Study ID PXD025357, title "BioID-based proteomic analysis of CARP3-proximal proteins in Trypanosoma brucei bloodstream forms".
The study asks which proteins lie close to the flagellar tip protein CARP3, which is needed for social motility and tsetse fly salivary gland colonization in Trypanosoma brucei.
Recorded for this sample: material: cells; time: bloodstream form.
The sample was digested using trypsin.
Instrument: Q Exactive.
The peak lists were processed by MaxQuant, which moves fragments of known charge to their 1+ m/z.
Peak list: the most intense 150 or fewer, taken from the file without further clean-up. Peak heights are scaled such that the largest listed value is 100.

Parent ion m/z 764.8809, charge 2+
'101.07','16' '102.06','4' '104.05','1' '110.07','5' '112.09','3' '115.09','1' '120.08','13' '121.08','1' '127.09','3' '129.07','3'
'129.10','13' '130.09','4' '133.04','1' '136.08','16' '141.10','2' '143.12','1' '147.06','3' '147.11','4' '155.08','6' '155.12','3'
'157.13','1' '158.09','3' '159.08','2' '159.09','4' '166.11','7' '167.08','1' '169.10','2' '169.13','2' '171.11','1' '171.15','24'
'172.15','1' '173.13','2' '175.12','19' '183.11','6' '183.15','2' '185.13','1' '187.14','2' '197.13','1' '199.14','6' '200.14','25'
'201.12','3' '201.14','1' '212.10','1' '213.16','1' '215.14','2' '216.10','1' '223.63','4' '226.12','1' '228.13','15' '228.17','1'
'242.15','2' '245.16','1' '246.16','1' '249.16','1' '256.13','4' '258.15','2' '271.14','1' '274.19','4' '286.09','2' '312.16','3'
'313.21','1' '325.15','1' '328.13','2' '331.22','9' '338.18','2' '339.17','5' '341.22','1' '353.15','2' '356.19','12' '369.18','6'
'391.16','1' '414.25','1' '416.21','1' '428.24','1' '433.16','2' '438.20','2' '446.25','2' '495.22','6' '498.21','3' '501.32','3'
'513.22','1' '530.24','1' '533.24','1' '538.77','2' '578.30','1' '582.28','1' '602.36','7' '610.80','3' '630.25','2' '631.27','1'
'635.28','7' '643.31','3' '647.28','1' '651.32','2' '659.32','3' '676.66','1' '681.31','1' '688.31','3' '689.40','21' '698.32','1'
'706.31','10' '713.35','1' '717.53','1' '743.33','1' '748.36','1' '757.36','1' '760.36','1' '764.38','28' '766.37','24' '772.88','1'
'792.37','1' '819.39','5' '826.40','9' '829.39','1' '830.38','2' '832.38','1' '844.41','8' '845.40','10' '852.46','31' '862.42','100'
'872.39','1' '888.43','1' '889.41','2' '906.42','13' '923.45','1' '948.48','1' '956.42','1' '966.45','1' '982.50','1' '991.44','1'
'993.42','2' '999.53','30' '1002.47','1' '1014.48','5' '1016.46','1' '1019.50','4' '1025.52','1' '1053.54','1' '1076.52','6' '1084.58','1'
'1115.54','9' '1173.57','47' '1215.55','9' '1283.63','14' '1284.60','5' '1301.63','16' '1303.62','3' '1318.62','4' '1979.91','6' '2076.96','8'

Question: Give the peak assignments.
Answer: 1173.57 is y9 | 852.46 is y7 | 999.53 is y8 | 200.14 is a2 | 689.40 is y6 | 175.12 is y1 | 136.08 is Imm-Y | 1301.63 is y10 | 101.07 is Imm-Q | 228.13 is b2 | 1283.63 is y10-H2O | 120.08 is Imm-F | 356.19 is b3 | 602.36 is y5 | 339.17 is b3-NH3 | 1284.60 is y10-NH3 | 274.19 is y2 | 112.09 is Imm-R-NH3 | 158.09 is y1-NH3 | 501.32 is y4 | 338.18 is b3-H2O | 651.32 is y10++ | 242.15 is internal LQ | 121.08 is Imm-F iso1 | 216.10 is internal TN | 201.14 is a2 iso1 | 982.50 is y8-NH3 | 213.16 is internal IV | 530.24 is b4

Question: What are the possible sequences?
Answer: NLQC[+71.0371]FYSTNIVR (0.90)

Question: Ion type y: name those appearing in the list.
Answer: y1, y2, y4, y5, y6, y7, y8, y9 and y10.

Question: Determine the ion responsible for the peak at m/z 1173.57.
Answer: The signal at m/z 1173.57 is annotated y9: the last 9 residues (CFYSTNIVR), charge 1+.

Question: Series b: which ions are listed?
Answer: b2, b3 and b4.

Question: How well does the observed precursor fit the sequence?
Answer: By calculation the m/z is 764.8825, which means an error of -2.1 ppm.